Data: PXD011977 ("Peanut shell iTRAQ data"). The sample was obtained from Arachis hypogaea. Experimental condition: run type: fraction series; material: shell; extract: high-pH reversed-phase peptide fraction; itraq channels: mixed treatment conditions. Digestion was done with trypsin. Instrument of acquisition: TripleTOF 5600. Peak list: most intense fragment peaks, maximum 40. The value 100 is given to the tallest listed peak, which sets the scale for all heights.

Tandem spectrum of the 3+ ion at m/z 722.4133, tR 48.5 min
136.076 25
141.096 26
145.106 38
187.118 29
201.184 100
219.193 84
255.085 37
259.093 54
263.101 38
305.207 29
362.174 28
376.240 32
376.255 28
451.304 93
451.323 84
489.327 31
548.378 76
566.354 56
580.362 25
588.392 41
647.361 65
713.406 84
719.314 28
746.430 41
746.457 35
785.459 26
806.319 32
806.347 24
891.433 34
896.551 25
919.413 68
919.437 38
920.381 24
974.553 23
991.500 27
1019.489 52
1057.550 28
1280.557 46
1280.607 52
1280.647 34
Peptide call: [iTRAQ8plex]-AAAEVIDTMALNIPK[iTRAQ8plex] [0.90]
Calculated mass: 2164.2387 Da
Precursor error: -9.5 ppm
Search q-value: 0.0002
Taxon: Arachis hypogaea
Observed mass: 2164.218 Da
Fragment assignments: 376.255 is b1; 451.323 is y1; 548.378 is y2; 647.361 is b4; 746.430 is b5; 974.553 is b7